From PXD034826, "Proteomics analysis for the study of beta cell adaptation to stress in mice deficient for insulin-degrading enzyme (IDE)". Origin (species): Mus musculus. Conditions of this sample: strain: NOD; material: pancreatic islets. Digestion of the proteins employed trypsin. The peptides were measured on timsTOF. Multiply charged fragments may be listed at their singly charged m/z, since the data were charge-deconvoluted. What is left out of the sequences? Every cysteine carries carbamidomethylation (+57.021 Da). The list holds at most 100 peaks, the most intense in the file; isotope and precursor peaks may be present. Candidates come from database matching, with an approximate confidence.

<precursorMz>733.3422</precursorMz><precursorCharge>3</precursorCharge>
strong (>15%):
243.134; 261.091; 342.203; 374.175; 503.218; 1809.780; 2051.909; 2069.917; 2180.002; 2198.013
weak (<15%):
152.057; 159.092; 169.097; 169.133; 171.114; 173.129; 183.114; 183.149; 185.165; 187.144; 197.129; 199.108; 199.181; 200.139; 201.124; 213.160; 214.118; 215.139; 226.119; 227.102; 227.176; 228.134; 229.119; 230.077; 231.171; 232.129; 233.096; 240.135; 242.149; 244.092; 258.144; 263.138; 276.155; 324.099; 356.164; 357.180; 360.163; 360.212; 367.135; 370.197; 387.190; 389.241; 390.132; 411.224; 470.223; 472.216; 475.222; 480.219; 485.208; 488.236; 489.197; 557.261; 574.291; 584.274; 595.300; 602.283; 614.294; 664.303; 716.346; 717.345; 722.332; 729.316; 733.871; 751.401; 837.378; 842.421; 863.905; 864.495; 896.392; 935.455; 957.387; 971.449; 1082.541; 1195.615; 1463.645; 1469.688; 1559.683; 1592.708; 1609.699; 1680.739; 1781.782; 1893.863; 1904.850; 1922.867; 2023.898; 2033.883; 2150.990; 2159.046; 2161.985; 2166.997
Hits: unknown
Neutral mass: 2197.005 Da